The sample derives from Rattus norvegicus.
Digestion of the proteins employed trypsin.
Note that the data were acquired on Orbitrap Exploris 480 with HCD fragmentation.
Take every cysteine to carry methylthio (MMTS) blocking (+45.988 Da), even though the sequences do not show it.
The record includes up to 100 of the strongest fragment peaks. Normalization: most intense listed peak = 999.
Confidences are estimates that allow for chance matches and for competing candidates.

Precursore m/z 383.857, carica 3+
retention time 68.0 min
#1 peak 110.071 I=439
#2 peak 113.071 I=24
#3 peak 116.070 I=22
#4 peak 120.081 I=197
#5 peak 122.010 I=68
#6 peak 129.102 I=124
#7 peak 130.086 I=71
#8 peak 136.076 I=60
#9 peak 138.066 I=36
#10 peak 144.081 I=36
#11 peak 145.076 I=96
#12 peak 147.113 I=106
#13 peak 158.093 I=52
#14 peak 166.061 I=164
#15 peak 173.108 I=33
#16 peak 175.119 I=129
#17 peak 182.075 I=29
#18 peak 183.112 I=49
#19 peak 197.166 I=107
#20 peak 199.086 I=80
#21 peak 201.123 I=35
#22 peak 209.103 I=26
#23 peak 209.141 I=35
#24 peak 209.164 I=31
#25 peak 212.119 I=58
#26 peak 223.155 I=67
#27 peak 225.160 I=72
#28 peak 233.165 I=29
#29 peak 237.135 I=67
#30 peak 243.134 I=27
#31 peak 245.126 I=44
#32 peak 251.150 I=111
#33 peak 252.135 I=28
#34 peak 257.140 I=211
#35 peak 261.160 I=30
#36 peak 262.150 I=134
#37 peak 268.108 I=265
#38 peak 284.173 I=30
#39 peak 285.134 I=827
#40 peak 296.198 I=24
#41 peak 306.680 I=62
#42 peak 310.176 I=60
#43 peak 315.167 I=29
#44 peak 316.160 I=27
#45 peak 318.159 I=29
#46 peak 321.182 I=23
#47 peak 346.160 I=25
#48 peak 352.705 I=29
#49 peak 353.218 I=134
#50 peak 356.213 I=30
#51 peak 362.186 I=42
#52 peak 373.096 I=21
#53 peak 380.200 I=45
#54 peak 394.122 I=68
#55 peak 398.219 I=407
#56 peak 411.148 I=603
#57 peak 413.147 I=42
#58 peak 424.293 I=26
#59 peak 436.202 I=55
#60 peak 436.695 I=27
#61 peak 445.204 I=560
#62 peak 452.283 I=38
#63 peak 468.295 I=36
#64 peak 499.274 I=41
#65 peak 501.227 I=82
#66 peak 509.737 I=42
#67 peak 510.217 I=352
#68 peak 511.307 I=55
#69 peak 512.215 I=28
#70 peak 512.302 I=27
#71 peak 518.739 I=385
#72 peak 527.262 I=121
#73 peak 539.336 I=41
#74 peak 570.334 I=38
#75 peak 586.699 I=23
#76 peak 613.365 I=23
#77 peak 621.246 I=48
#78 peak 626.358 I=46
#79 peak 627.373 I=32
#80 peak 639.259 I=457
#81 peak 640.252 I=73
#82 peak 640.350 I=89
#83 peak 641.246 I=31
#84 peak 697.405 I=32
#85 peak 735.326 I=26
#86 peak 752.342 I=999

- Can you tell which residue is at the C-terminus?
  That is arginine (R).

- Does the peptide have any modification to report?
  No reportable modification.

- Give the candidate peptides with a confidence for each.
  IFHLEVCSR
Assignment confidence: 99%
Also possible: -

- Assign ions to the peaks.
  175.119	y1 +R
262.150	y2 +S
411.148	y3 +C
510.217	y4 +V
639.259	y5 +E
752.342	y6 +L
445.204	y7 2+ +H
518.739	y8 2+ +F
346.160	y8 3+
261.160	b2 +IF
398.219	b3 +H
511.307	b4 +L
640.350	b5 +E
158.093	y1-NH3
245.126	y2-NH3
394.122	y3-NH3
621.246	y5-H2O
436.202	y7-H2O 2+
436.695	y7-NH3 2+
509.737	y8-H2O 2+
233.165	a2
223.155	HL-CO internal
243.134	LE internal
251.150	HL internal
257.140	FH-CO internal
285.134	FH internal
527.262	FHLE internal
110.071	immonium H
120.081	immonium F